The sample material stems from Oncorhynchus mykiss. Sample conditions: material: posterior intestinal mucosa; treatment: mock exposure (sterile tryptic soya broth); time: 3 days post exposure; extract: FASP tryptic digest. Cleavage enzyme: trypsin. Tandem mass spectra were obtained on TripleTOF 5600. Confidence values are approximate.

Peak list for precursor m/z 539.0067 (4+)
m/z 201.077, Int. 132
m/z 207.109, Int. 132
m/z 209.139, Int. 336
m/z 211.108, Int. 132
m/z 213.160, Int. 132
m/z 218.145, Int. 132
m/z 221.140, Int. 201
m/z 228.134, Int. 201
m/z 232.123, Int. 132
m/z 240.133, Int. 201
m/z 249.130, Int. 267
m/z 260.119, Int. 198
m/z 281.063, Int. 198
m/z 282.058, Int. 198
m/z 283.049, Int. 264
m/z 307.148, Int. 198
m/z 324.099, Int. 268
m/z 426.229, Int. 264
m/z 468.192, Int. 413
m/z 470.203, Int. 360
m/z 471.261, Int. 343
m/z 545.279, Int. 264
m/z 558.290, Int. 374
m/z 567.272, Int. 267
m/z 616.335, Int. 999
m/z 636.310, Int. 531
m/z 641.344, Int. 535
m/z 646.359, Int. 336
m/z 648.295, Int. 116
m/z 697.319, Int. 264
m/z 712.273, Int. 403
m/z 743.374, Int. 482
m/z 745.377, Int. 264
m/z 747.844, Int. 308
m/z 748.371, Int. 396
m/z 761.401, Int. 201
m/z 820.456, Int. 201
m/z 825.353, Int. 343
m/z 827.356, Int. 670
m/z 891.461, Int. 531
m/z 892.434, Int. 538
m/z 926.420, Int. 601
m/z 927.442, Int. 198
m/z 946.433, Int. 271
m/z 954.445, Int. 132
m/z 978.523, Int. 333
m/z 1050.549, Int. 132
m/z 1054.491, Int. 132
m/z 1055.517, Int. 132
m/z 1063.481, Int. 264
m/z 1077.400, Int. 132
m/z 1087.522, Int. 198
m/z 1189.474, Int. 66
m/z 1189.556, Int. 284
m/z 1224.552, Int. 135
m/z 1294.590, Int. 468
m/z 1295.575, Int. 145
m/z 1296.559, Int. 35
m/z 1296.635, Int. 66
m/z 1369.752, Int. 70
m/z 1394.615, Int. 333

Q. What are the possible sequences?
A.
1) KNLDSTTVAC[Carbamidomethyl]HVDEIYC[Carbamidomethyl]K | very strong, 99%

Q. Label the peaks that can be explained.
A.
307.148  y2
470.203  y3
827.356  y6
926.420  y7
1063.481  y8
697.319  y11^2
747.844  y12^2
471.261  b4
558.290  b5

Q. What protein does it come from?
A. Cysteine and glycine-rich protein 1 (GSONMT00080163001, A0A060W2V1), residues 41 to 58.

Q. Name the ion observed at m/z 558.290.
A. The identity of the m/z 558.290 peak is b5: the first 5 residues (KNLDS), charge 1+.